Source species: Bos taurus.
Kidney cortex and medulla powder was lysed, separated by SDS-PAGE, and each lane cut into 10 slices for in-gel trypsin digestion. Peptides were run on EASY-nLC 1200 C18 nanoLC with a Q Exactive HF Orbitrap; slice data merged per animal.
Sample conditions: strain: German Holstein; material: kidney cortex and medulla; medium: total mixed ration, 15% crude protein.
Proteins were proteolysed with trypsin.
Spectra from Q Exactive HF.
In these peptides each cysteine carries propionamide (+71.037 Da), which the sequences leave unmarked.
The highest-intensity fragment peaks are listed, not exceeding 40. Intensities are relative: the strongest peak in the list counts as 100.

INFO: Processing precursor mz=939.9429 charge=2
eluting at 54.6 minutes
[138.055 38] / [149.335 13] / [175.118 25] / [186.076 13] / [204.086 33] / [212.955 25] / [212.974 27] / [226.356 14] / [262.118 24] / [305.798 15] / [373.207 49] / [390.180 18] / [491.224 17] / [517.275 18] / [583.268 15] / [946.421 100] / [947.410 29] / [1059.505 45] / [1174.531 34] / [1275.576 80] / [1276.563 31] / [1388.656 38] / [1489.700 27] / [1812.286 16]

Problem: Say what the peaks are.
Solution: y9 = 946.421 | y12 = 1275.576 | y10 = 1059.505 | y13 = 1388.656 | y11 = 1174.531 | y14 = 1489.700 | y1 = 175.118 | b2 = 262.118 | y5 = 517.275 | b3 = 390.180 | b4 = 491.224

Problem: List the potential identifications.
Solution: FNQTLTDIGENEGGIDR - 99%